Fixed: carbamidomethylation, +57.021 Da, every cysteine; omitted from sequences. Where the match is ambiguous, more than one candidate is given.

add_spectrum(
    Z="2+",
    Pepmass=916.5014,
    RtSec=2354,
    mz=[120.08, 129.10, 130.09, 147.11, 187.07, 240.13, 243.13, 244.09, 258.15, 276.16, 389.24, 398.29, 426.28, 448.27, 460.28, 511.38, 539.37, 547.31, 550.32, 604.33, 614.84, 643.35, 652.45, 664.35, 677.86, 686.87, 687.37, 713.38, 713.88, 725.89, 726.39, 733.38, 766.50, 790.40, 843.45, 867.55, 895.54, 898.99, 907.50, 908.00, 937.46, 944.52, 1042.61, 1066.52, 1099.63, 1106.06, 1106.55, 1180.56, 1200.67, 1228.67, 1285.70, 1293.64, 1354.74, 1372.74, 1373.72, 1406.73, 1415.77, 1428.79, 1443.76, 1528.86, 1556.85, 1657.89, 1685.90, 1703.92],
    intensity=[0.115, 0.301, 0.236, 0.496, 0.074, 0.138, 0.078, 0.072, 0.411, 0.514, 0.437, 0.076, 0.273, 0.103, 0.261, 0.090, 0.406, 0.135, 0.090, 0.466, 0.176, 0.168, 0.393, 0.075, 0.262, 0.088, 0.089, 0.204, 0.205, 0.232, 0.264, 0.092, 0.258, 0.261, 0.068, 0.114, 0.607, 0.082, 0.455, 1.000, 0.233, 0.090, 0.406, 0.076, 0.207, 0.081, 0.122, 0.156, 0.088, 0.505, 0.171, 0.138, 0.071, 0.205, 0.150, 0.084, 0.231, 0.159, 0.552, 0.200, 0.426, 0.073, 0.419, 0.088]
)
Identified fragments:
ion	m/z
immonium F	120.08
y1-18	129.10
y1-17	130.09
y1	147.11
internal GE	187.07
internal LE	243.13
internal NE	244.09
y2-18	258.15
y2	276.16
y3	389.24
a4	398.29
b4	426.28
b8^2	448.27
y4	460.28
a5	511.38
b5	539.37
y5	547.31
b10^2	550.32
y6	604.33
b11^2	614.84
b12^2	643.35
b6	652.45
b13-18^2	677.86
b13^2	686.87
b13^2+i	687.37
b14-18^2	713.38
b14-18^2+i	713.88
y7	733.38
b7	766.50
y8	790.40
b16^2	843.45
a8	867.55
b8	895.54
prec-18^2	907.50
prec-17^2	908.00
y9	937.46
b9	1042.61
y10	1066.52
b10	1099.63
y11	1180.56
b11	1228.67
b12	1285.70
y12	1293.64
b13	1372.74
y13	1406.73
a14	1415.77
b14	1443.76
a15	1528.86
b15	1556.85
y16-18	1657.89
b16	1685.90
Candidate: RVAVILNEFGEGSALEK (0.99)
Chemical formula: C81H134N22O26; Matched intensity: 89%; Bond coverage: 13 of 16; Measured neutral mass: 1830.988 Da

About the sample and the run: The sample is from Homo sapiens. Proteolytic enzyme: trypsin. Fragmentation was carried out by HCD.